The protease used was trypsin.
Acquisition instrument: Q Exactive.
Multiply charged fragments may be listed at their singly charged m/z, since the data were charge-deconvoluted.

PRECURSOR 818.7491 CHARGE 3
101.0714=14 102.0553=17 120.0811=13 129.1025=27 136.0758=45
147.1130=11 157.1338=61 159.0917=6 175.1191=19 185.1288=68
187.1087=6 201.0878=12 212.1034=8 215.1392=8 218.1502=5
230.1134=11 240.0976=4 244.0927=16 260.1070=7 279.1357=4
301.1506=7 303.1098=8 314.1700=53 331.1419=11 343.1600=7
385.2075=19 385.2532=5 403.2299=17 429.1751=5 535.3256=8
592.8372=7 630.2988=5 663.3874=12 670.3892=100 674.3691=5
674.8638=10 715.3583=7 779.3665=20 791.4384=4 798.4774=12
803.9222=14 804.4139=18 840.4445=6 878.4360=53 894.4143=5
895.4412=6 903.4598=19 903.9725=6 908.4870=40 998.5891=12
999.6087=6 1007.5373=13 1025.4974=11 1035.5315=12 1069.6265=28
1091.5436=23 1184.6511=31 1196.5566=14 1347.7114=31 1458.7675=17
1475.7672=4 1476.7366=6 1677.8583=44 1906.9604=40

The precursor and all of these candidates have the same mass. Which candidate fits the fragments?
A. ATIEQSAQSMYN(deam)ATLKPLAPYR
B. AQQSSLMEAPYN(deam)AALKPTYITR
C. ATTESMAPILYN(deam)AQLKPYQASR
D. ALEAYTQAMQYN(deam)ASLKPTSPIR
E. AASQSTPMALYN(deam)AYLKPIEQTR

Best fit: D
Matching the b and y ions to the spectrum gives 2 for A, 1 for B, 1 for C, 20 for D and 2 for E.

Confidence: 99%
Interpreted peaks: 175.12 (y1 +R); 385.25 (y3 +PI); 670.39 (y6 +PTS); 798.48 (y7 +K); 998.59 (y9 +SL); 1069.63 (y10 +A); 535.33 (y10++); 1184.65 (y11 +N(deam)); 592.84 (y11++); 1347.71 (y12 +Y); 674.37 (y12++); 1475.77 (y13 +Q); 803.92 (y14++ +M); 1677.86 (y15 +A); 903.46 (y16++ +Q); 1906.96 (y17 +T); 1035.53 (y18++ +Y); 185.13 (b2 +AL); 314.17 (b3 +E); 385.21 (b4 +A); 1458.77 (y13-NH3); 157.13 (a2); 201.09 (internal-EA); 212.10 (internal-TQ-H2O); 230.11 (internal-TQ); 260.11 (internal-MQ); 301.15 (internal-TQA); 331.14 (internal-QAM); 101.07 (Imm-Q); 102.06 (Imm-E); 136.08 (Imm-Y)